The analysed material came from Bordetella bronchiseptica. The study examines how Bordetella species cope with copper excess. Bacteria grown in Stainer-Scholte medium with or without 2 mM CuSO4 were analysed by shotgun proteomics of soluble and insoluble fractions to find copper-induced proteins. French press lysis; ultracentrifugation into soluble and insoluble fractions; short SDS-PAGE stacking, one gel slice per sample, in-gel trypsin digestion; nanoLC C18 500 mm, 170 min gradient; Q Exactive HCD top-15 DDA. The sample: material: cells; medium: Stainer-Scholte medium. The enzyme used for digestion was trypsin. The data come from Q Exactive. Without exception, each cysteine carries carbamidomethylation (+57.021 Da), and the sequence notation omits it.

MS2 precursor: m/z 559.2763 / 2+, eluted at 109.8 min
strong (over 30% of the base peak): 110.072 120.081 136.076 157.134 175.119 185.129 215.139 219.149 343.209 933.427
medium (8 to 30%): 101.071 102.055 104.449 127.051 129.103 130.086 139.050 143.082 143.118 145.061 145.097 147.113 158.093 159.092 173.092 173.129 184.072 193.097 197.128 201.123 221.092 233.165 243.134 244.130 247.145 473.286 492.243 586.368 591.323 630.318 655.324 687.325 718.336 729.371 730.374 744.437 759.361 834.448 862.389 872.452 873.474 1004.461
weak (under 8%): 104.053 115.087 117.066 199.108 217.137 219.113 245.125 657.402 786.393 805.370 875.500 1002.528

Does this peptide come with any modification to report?
No, there is none to report.

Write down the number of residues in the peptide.
Residue count: 10.

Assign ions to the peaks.
175.119 [y1], 492.243 [y3], 718.336 [y5], 805.370 [y6], 862.389 [y7], 933.427 [y8], 1004.461 [y9], 185.129 [b2], 158.093 [y1-17], 157.134 [a2], 102.055 [E immonium], 104.053 [M immonium], 159.092 [W immonium]

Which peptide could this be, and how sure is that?
IAAGSPEMWR 0.99
Probable co-eluting peptide: IEESAIANLR/2 at m/z 558.31, with 243.134 [b2], 473.286 [y4], 586.368 [y5], 657.402 [y6], 744.437 [y7], 1002.528 [y9]